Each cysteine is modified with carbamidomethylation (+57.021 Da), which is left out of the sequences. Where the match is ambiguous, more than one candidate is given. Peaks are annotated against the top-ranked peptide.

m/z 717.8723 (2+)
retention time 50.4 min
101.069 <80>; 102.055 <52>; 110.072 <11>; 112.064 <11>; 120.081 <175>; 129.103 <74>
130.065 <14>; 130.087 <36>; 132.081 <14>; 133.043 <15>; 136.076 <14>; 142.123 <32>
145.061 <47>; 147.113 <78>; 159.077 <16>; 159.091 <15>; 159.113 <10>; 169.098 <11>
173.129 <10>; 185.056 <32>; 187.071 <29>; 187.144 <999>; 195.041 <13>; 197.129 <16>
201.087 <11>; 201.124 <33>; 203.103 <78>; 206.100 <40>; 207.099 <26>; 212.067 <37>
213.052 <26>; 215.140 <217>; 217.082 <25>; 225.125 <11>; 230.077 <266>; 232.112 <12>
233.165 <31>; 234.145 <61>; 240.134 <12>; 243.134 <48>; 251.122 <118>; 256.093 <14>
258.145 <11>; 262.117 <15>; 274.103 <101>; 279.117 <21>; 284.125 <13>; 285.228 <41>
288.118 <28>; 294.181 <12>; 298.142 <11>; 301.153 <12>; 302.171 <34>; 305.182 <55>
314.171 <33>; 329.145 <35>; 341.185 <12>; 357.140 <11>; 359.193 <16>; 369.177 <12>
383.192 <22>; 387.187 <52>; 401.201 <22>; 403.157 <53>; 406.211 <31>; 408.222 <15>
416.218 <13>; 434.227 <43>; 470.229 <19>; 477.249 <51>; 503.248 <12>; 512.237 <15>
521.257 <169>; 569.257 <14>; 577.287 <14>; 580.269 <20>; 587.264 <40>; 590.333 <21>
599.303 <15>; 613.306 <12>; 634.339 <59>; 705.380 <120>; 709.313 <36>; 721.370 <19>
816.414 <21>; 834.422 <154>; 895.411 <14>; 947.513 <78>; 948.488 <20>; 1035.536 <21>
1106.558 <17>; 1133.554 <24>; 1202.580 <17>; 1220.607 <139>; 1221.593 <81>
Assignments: 187.144 = a2, 215.140 = b2, 521.257 = y5, 834.422 = y8, 1220.607 = y12, 705.380 = y7, 274.103 = internal SGE, 147.113 = y1, 947.513 = y9, 129.103 = y1-H2O, 234.145 = y2, 634.339 = y6, 305.182 = y3, 387.187 = internal LSGE, 102.055 = imm. E, 243.134 = internal EI, 145.061 = internal SG, 434.227 = y4, 130.087 = y1-NH3, 302.171 = b3, 201.124 = internal LS, 314.171 = internal IEA, 187.071 = internal GE, 288.118 = internal SEA, 217.082 = internal SE, 401.201 = internal EALS, 816.414 = y8-H2O, 470.229 = b5-H2O, 1202.580 = y12-H2O, 359.193 = b4, 197.129 = b2-H2O, 159.077 = internal AS, 256.093 = internal SGE-H2O, 416.218 = y4-H2O, 240.134 = internal LSG-H2O, 503.248 = y5-H2O, 341.185 = b4-H2O, 225.125 = internal EI-H2O, 258.145 = internal LSG, 201.087 = internal EA, 173.129 = internal LS-CO
ID: TLSGEIEALSEASK
Certainty: very high, 99%
PTMs: none
Precursor error: +3.5 ppm
Matched intensity: 62%
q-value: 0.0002
Source protein: Methyl-accepting chemotaxis protein (TPE_1979, S6A117)
Residues: 561-574
Observed mass: 1433.730 Da
Order not shown by the fragments: T1-L2

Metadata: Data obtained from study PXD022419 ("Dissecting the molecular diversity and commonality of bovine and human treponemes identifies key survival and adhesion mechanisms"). Experimental condition: organism: Treponema pedis; material: cell pellet. Digestion was done with trypsin. MS instrument: Q Exactive.